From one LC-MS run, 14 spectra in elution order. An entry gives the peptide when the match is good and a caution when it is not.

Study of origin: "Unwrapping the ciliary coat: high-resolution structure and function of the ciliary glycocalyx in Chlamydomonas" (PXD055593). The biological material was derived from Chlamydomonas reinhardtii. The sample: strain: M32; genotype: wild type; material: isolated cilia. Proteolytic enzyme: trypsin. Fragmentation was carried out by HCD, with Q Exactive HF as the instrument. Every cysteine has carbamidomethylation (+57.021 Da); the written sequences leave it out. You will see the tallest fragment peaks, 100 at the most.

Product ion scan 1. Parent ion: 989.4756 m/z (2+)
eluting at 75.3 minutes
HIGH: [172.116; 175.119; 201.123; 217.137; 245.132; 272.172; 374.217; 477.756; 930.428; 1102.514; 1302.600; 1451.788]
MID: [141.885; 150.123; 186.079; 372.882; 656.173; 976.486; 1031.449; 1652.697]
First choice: MLVTTEAEATPNSEEAQR selected as M+1
Conf.: 0.90
Other candidates: -
Peak annotations:
175.119  y1
374.217  y3
930.428  y8
1102.514  y10
1302.600  y12
245.132  b2
217.137  a2
201.123  int. VT

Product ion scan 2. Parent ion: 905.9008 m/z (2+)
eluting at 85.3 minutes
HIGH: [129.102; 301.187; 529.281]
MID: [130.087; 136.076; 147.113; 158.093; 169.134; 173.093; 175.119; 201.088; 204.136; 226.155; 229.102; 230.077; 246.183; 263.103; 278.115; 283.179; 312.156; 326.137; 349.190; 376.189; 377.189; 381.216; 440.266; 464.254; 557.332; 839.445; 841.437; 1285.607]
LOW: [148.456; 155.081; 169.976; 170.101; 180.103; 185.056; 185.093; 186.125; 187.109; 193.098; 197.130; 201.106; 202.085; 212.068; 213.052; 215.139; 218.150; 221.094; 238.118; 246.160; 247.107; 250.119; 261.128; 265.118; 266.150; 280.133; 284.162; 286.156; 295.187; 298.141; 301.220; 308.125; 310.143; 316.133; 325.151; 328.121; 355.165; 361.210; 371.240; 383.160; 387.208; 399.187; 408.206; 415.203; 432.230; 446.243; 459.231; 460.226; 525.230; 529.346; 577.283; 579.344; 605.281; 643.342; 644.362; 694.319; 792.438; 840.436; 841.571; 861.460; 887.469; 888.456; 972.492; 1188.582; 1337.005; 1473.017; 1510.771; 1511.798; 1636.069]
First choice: not identified

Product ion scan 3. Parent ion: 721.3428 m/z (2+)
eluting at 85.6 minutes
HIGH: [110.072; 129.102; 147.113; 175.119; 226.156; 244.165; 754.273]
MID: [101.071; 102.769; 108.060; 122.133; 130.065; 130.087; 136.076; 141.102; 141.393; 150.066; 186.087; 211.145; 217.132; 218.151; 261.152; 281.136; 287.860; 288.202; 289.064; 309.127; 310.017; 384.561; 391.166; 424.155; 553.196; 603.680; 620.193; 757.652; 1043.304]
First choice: GGGHDESNPFSLPK
Conf.: 0.90
Other candidates: -
Peak annotations:
147.113  y1
244.165  y2
309.127  b4
424.155  b5
553.196  b6
754.273  b8
129.102  y1-H2O
130.087  y1-NH3
226.156  y2-H2O
281.136  a4
211.145  int. LP
110.072  Imm-H

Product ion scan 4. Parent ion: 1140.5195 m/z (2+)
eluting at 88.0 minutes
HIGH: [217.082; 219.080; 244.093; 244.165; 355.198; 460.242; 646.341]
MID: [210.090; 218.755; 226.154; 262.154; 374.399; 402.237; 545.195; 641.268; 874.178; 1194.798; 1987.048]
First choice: M(+15.99)ATDQLQVDEDSGEVSVSEPK
Conf.: 0.60
Other candidates: -
Peak annotations:
244.165  y2
460.242  y4
646.341  y6
219.080  b2
226.154  y2-H2O
355.198  y3-H2O
545.195  b5-H2O
217.082  int. TD
244.093  int. DQ

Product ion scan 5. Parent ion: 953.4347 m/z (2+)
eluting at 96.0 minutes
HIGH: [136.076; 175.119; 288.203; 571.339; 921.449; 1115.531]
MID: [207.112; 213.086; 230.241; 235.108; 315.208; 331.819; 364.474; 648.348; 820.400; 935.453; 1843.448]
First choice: YANPDMVGHTGDMAATVR
Conf.: 0.90
Other candidates: -
Peak annotations:
175.119  y1
648.348  y6
820.400  y8
921.449  y9
1115.531  y11
235.108  b2
207.112  a2
213.086  int. PD
136.076  Imm-Y

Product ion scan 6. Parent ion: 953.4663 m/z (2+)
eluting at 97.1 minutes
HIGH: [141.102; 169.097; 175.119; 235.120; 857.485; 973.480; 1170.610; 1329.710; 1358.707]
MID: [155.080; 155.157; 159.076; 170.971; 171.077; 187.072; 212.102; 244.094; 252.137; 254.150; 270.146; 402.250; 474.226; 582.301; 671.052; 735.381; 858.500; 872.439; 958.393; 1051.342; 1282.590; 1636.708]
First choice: PATYDGTNITHSAVATMR
Conf.: 0.90
Other candidates: -
Peak annotations:
175.119  y1
735.381  y7
872.439  y8
973.480  y9
169.097  b2
270.146  b3
252.137  b3-H2O
141.102  a2

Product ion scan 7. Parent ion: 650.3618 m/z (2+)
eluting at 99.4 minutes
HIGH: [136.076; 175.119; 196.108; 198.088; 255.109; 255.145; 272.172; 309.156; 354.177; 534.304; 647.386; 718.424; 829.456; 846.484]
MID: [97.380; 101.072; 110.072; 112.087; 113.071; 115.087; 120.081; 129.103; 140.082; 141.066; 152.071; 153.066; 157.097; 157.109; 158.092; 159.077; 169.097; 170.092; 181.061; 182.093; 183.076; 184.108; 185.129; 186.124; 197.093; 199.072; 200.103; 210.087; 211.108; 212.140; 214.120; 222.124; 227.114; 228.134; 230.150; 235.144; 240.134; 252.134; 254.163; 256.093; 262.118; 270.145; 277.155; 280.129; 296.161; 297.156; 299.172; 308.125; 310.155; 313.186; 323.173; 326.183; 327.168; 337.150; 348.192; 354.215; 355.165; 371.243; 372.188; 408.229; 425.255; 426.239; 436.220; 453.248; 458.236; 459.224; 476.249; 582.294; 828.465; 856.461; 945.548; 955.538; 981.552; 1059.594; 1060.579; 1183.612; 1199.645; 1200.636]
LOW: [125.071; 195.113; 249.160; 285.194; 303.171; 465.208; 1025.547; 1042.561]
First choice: VGTN(-17.03)VQALYVPR
Conf.: 0.75
Other candidates: -
Peak annotations:
175.119  y1
272.172  y2
371.243  y3
534.304  y4
647.386  y5
718.424  y6
846.484  y7
945.548  y8
1042.561  y9
1200.636  y11
157.097  b2
355.165  b4
582.294  b6
157.109  y1-H2O
158.092  y1-NH3
254.163  y2-H2O
255.145  y2-NH3
354.215  y3-NH3
829.456  y7-NH3
1025.547  y9-NH3
1183.612  y11-NH3
240.134  b3-H2O
337.150  b4-H2O
436.220  b5-H2O
129.103  a2
230.150  a3
327.168  a4
141.066  int. GT-H2O
159.077  int. GT
169.097  int. N(-17.03)V-CO
181.061  int. TN(-17.03)-H2O
185.129  int. AL
197.093  int. N(-17.03)V
199.072  int. TN(-17.03)
200.103  int. QA
228.134  int. VQ
249.160  int. LY-CO
256.093  int. GTN(-17.03)
277.155  int. LY
299.172  int. VQA
313.186  int. QAL
348.192  int. ALY
476.249  int. QALY
101.072  Imm-Q
112.087  Imm-R-NH3
136.076  Imm-Y

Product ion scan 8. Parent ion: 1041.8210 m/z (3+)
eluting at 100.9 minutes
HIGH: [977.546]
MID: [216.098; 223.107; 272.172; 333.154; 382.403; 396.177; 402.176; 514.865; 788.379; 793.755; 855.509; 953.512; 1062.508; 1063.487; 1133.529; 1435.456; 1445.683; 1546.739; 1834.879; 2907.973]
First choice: GASYPVPAASSYHTWTGPSAAGGGGGAGAGTGSTR selected as M+2
Conf.: 0.60
Other candidates: -
Peak annotations:
1062.508  y14
1133.529  y15
1445.683  y19
1546.739  y20
216.098  b3
788.379  b15++

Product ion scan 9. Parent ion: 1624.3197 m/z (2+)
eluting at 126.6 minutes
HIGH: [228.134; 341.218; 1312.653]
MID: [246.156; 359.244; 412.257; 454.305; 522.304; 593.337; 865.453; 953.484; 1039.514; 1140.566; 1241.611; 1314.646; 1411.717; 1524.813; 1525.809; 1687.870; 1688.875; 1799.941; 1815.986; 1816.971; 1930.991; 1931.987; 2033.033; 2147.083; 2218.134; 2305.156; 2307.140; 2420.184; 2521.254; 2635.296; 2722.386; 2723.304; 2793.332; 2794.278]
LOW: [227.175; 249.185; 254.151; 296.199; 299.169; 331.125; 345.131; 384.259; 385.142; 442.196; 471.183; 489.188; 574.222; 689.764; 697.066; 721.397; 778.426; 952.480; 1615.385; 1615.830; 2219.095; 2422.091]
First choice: INILASNTDSAN(+0.98)TDKYLVATTSSSGQAYIAR selected as M+1
Conf.: 0.90
Other candidates: -
Peak annotations:
246.156  y2
359.244  y3
522.304  y4
593.337  y5
721.397  y6
778.426  y7
865.453  y8
952.480  y9
1039.514  y10
1140.566  y11
1241.611  y12
1312.653  y13
1411.717  y14
1524.813  y15
1687.870  y16
1815.986  y17
1930.991  y18
2147.083  y20
2218.134  y21
2305.156  y22
2420.184  y23
2521.254  y24
2635.296  y25
2793.332  y27
228.134  b2
341.218  b3
454.305  b4
227.175  int. IL
331.125  int. NTD
412.257  int. NILA
953.484  y9 isotope
1525.809  y15 isotope
1688.875  y16 isotope
1931.987  y18 isotope

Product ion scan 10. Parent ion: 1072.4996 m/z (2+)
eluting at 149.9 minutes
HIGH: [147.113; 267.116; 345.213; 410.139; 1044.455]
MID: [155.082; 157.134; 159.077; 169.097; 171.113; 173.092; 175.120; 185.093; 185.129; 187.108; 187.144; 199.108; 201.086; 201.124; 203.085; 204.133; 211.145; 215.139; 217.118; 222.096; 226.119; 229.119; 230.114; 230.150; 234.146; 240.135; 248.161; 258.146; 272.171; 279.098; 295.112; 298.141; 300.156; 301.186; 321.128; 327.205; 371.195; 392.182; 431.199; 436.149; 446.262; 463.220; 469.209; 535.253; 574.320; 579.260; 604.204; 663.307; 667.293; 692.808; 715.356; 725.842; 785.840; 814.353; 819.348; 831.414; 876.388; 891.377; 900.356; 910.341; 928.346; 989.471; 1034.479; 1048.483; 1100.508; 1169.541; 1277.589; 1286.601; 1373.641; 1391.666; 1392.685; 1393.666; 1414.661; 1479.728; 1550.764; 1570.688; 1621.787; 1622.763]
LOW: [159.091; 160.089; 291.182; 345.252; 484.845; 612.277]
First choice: MYDLAASPAEILAADGATPTK and a calcium ion in place of two protons (+37.947 Da), position not fixed by the fragments
Conf.: 0.90
Other candidates: -
Peak annotations:
147.113  y1
248.161  y2
345.213  y3
446.262  y4
574.320  y6
831.414  y9
1392.685  y14
1621.787  y17
295.112  b2
410.139  b3
1570.688  b15
230.150  y2-H2O
327.205  y3-H2O
267.116  a2
155.082  int. AT-H2O
157.134  int. LA-CO
159.077  int. AS
169.097  int. PA
171.113  int. TP-CO
173.092  int. AT
185.093  int. SP
185.129  int. LA
199.108  int. TP
201.124  int. DL-CO
229.119  int. DL
230.114  int. AAS
279.098  int. YD
300.156  int. DLA
371.195  int. DLAA
392.182  int. YDL
463.220  int. YDLA

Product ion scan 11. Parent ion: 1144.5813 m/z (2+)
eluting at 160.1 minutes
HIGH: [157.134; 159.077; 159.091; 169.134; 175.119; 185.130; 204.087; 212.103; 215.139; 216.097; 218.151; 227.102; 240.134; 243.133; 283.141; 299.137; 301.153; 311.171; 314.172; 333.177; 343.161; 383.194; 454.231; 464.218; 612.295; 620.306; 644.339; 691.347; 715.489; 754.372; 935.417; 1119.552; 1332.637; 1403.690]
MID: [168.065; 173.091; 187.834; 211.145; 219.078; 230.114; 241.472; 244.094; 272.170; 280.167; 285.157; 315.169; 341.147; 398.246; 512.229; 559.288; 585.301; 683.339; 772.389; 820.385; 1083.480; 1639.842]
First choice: SALEASAAALAGGVALDEAGVMDAK
Conf.: 0.99
Other candidates: -
Peak annotations:
218.151  y2
333.177  y3
464.218  y4
620.306  y6
691.347  y7
820.385  y8
935.417  y9
1332.637  y14
1403.690  y15
159.077  b2
772.389  b9
315.169  y3-H2O
383.194  b4-H2O
454.231  b5-H2O
612.295  b7-H2O
683.339  b8-H2O
754.372  b9-H2O
212.103  int. ASA-H2O
230.114  int. ASA
285.157  int. AGGV
301.153  int. ASAA
314.172  int. ALE

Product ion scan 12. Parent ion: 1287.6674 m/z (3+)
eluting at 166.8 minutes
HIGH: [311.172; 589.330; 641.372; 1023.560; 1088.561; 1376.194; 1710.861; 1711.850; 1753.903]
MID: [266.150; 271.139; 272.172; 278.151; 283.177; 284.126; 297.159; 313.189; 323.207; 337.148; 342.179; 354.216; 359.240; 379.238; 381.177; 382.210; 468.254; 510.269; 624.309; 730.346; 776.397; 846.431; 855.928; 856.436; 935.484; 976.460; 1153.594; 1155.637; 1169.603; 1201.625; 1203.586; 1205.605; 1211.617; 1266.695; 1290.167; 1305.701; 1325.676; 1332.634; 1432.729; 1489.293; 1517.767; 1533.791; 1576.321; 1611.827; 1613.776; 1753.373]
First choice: SVAPPGEASSLLTASASAAAAAYAGPERPPEVPQIAPMAR selected as M+1
Conf.: 0.60
Other candidates: -
Peak annotations:
1305.701  y12
1290.167  y26++
1325.676  y27++
1376.194  y28++
1432.729  y29++
1489.293  y30++
1576.321  y32++
1611.827  y33++
1753.373  y36++

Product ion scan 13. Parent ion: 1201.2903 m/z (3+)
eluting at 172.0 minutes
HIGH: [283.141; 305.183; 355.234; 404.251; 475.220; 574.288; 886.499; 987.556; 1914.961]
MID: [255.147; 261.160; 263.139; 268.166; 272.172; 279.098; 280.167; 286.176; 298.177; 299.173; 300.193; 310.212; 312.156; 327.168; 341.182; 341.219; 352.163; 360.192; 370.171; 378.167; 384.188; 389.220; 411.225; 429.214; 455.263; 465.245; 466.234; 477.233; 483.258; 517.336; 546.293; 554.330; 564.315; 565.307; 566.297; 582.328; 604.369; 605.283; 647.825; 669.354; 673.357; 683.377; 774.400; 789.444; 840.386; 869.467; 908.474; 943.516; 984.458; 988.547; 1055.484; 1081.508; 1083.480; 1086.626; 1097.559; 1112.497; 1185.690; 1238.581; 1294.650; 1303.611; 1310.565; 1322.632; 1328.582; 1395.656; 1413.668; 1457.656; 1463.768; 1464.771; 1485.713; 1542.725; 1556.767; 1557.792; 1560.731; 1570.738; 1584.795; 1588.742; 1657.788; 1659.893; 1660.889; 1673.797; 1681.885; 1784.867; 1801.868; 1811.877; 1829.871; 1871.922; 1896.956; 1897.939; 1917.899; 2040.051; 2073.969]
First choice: LQLFGGSDNTGPLYVTGSIPVYDVVTPGQSIVSAK with a sodium ion in place of a proton (+21.982 Da); the site is not settled
Conf.: 0.90
Other candidates: -
Peak annotations:
305.183  y3
404.251  y4
517.336  y5
604.369  y6
789.444  y8
886.499  y9
987.556  y10
1086.626  y11
1185.690  y12
1463.768  y14
1659.893  y16
355.234  b3
840.386  b8
1055.484  b10
1112.497  b11
1322.632  b13
1485.713  b14
1584.795  b15
1829.871  b18
869.467  y9-NH3
1811.877  b18-H2O
1294.650  a13
1556.767  a15
1801.868  a18
268.166  int. GPL
280.167  int. SIP-H2O
283.141  int. PGQ
298.177  int. SIP
300.193  int. VVT
310.212  int. IPV
360.192  int. PVY
370.171  int. NTGP
378.167  int. VYD
384.188  int. TPGQ
389.220  int. QLF
475.220  int. PVYD
477.233  int. VYDV
483.258  int. PGQSI
574.288  int. PVYDV
582.328  int. PGQSIV
673.357  int. PVYDVV
1464.771  y14 isotope
1660.889  y16 isotope

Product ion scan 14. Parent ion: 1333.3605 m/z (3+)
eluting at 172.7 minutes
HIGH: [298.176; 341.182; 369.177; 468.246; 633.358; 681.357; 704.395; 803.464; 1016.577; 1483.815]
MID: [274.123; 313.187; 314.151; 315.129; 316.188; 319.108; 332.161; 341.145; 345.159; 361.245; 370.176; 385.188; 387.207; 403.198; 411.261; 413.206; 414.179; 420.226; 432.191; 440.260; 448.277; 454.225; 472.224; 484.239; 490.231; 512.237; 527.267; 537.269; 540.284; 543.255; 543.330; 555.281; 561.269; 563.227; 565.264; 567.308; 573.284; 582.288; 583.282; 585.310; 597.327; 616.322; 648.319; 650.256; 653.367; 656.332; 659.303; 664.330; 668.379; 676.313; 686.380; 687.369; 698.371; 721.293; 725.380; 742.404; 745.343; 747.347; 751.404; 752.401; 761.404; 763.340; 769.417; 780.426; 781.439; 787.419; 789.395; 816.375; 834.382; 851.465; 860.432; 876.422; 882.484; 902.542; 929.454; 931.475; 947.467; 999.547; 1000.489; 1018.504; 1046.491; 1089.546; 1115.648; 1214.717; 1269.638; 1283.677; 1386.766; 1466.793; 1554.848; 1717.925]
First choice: ASPFSACLLAADTLTLTLTSSGTYAPGDVVNVVAGQSTLK selected as M+1
Conf.: 0.99
Other candidates: -
Peak annotations:
361.245  y3
448.277  y4
633.358  y6
704.395  y7
803.464  y8
902.542  y9
1016.577  y10
1115.648  y11
1214.717  y12
1386.766  y14
1483.815  y15
742.404  y15++
1554.848  y16
1717.925  y17
403.198  b4
490.231  b5
561.269  b6
721.293  b7
834.382  b8
947.467  b9
1018.504  b10
1089.546  b11
686.380  y7-H2O
687.369  y7-NH3
999.547  y10-NH3
1466.793  y15-NH3
769.417  y16-NH3++
385.188  b4-H2O
472.224  b5-H2O
543.255  b6-H2O
816.375  b8-H2O
929.454  b9-H2O
1000.489  b10-H2O
274.123  int. CL
298.176  int. TLT-H2O
313.187  int. VVN
314.151  int. SPF-H2O
316.188  int. TLT
319.108  int. SAC
332.161  int. SPF
341.145  int. APGD
345.159  int. ACL
369.177  int. PGDV
387.207  int. CLL
432.191  int. SACL
468.246  int. PGDVV
563.227  int. PFSAC
582.288  int. PGDVVN
676.313  int. PFSACL